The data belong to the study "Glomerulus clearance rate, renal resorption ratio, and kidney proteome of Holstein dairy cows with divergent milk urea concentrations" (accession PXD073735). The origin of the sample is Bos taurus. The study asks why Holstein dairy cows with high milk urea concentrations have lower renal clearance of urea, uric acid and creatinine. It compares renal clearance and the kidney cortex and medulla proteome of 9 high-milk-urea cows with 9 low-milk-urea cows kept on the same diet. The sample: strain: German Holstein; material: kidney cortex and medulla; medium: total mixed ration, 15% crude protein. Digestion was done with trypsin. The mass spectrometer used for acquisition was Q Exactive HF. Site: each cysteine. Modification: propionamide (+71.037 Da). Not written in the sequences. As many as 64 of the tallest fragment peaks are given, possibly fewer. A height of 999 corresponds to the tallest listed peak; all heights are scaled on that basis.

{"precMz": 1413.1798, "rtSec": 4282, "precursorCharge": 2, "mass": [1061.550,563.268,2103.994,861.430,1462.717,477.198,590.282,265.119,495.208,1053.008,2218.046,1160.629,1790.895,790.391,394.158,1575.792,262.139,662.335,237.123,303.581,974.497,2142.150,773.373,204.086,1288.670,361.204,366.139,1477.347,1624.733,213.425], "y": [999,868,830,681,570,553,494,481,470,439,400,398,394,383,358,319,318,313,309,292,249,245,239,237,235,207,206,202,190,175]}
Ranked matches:
* TYETINPTDGSALCQVSLAQVSDVDK | 99%
Chemical formula: C119H193N31O46S
Monoisotopic mass: 2824.3437 Da
Mass error: +0.5 ppm
Backbone bonds with an ion: 18 of 25
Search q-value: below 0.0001
Protein's organism: Bos taurus
Precursor neutral mass: 2824.345 Da
Annotation: 262.139 = y2+, 361.204 = y3+, 563.268 = y5+, 662.335 = y6+, 790.391 = y7+, 861.430 = y8+, 974.497 = y9+, 1061.550 = y10+, 1160.629 = y11+, 1288.670 = y12+, 1462.717 = y13+, 1575.792 = y14+, 1790.895 = y17+, 2103.994 = y20+, 2218.046 = y21+, 265.119 = b2+, 394.158 = b3+, 495.208 = b4+, 773.373 = y7-NH3+, 477.198 = b4-H2O+, 590.282 = b5-H2O+, 237.123 = a2+